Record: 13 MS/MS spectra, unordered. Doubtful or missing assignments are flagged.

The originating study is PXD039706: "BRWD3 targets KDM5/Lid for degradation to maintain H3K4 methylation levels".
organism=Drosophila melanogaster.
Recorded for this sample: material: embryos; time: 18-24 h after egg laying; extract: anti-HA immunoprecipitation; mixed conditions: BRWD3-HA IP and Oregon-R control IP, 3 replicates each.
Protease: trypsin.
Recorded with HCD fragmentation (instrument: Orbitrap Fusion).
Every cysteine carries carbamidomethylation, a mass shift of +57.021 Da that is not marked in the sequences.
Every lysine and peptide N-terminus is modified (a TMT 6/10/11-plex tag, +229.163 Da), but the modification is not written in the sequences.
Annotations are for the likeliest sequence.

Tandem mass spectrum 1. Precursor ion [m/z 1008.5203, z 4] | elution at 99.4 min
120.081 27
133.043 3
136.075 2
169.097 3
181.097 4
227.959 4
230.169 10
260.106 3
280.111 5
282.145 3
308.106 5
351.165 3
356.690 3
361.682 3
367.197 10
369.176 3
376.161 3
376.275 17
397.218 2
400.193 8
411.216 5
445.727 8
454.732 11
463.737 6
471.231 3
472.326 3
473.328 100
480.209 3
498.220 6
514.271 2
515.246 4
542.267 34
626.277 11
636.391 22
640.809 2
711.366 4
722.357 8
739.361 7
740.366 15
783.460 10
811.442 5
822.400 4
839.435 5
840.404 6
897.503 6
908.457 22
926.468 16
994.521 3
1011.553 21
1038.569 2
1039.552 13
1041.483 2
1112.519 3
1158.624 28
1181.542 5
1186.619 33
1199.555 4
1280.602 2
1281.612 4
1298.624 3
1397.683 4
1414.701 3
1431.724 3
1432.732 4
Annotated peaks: no ion series assigned
Peptide call: not identified

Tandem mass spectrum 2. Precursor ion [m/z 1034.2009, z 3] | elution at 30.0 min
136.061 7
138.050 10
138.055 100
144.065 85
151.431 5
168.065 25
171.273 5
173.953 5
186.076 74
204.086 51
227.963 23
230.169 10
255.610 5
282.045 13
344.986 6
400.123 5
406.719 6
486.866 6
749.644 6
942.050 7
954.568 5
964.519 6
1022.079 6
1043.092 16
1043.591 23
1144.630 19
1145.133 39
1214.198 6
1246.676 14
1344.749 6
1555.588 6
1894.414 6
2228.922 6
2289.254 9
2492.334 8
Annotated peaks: no ion series assigned
Peptide call: not identified

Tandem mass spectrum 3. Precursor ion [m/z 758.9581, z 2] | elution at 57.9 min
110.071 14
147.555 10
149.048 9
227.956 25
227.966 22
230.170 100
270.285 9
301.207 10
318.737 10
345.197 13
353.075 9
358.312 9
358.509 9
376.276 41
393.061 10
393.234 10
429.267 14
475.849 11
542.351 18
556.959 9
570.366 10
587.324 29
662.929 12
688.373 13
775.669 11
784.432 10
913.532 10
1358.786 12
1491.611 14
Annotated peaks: 376.276 = y1+, 301.207 = b1+, 429.267 = b2+, 542.351 = b3+, 913.532 = b7+, 230.170 = tag ion
Peptide call: AQLQSVGLDK, probability 85%

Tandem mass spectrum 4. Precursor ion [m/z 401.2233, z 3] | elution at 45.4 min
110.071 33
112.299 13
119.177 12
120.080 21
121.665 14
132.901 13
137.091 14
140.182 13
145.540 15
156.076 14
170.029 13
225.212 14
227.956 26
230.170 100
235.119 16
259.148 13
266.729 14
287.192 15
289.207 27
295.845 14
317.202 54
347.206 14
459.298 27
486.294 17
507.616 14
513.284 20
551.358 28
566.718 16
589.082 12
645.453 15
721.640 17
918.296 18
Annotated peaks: no ion series assigned
Peptide call: no reliable match

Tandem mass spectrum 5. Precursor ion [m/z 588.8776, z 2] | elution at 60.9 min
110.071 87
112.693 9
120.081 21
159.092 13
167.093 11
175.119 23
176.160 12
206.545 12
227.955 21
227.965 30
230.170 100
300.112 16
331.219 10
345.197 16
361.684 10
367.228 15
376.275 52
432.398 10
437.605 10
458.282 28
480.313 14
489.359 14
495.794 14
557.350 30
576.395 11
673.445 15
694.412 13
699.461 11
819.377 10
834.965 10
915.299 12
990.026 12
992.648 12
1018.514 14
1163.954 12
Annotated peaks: no ion series assigned
Peptide call: unassigned

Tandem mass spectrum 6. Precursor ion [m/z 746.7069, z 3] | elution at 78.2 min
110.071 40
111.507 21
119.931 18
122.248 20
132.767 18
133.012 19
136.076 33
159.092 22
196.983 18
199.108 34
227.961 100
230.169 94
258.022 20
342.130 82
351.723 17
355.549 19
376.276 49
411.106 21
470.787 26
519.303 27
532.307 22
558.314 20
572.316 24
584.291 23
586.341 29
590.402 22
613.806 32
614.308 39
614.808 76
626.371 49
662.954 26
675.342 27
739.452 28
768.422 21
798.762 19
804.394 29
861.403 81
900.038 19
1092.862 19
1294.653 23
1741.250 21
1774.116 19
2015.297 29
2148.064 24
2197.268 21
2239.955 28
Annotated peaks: no ion series assigned
Peptide call: no peptide assigned

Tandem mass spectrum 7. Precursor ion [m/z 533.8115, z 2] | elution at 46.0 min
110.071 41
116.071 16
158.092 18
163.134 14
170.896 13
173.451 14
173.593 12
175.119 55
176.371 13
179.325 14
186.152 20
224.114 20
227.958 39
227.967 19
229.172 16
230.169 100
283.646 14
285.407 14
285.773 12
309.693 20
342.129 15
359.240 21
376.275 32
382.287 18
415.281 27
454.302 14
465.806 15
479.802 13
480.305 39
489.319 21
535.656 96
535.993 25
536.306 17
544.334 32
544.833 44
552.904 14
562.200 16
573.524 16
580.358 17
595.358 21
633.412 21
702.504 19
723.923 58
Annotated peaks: no ion series assigned
Peptide call: no peptide assigned

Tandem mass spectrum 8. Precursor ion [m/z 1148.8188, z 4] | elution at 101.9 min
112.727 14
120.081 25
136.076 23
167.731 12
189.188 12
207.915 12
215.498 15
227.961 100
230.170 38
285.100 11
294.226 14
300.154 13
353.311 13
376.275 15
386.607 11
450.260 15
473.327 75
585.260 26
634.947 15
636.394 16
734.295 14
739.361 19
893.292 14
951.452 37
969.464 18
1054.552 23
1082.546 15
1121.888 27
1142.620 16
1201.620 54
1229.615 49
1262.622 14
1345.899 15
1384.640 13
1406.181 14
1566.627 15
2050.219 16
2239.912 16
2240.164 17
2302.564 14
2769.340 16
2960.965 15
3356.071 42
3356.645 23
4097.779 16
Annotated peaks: no ion series assigned
Peptide call: unassigned

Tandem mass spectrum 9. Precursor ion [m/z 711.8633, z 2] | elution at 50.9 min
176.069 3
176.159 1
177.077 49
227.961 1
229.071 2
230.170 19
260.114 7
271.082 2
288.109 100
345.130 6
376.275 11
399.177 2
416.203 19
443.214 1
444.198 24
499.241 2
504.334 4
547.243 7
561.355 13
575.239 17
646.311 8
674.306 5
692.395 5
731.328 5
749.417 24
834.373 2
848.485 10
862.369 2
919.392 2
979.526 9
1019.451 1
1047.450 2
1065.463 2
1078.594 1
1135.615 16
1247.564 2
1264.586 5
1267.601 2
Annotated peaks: no ion series assigned
Peptide call: unknown

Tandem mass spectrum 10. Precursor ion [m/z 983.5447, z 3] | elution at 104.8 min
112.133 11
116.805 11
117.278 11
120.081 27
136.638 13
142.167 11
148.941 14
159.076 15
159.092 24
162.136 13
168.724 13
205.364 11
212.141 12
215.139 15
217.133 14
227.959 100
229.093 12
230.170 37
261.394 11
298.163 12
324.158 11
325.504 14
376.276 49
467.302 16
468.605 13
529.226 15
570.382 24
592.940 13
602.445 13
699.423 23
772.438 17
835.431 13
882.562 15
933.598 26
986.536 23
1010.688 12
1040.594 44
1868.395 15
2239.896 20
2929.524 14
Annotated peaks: 376.276 = y1+, 602.445 = y3+, 933.598 = y6+, 467.302 = y6++, 570.382 = b3+, 699.423 = b4+, 1040.594 = b7+, 120.081 = Imm-F, 159.092 = Imm-W, 230.170 = tag ion
Peptide call: VQLEINNPFWDVTETPSFLLK, probability 90%

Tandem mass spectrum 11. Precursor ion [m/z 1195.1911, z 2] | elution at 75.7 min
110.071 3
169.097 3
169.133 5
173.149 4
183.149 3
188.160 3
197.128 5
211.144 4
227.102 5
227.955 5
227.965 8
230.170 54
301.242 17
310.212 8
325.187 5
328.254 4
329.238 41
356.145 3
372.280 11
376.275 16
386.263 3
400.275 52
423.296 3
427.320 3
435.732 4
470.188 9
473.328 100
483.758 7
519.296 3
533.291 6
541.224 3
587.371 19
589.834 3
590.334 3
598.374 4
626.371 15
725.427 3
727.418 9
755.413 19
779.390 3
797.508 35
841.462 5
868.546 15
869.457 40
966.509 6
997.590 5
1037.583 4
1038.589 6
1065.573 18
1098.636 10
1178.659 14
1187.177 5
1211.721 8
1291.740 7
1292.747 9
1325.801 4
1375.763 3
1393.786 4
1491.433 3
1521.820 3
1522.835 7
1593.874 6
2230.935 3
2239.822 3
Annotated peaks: no ion series assigned
Peptide call: unidentified

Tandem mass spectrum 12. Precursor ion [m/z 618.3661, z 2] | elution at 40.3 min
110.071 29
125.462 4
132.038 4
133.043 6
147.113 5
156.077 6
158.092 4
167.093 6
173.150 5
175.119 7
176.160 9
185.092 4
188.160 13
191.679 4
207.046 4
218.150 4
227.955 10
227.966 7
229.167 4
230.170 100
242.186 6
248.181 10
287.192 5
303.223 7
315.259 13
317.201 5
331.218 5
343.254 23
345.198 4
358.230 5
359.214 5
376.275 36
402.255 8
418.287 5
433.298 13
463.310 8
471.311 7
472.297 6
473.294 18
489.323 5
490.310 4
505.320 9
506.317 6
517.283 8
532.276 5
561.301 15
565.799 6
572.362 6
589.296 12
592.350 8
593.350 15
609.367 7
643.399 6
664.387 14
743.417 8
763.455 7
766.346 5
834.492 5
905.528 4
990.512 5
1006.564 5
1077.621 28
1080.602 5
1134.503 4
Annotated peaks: no ion series assigned
Peptide call: no confident match

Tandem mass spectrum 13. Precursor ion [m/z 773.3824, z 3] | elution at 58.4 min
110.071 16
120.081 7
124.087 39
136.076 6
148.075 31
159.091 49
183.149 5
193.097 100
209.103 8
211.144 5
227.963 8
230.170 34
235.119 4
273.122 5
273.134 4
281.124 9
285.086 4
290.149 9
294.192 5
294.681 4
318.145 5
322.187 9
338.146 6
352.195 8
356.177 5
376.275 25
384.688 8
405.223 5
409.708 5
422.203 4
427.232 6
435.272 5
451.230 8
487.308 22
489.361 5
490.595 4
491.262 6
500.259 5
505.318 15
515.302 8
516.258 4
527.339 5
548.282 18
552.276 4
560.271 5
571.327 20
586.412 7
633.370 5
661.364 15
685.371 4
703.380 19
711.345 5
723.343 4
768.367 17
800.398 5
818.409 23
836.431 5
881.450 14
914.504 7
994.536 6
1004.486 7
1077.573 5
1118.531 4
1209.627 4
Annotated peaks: no ion series assigned
Peptide call: unknown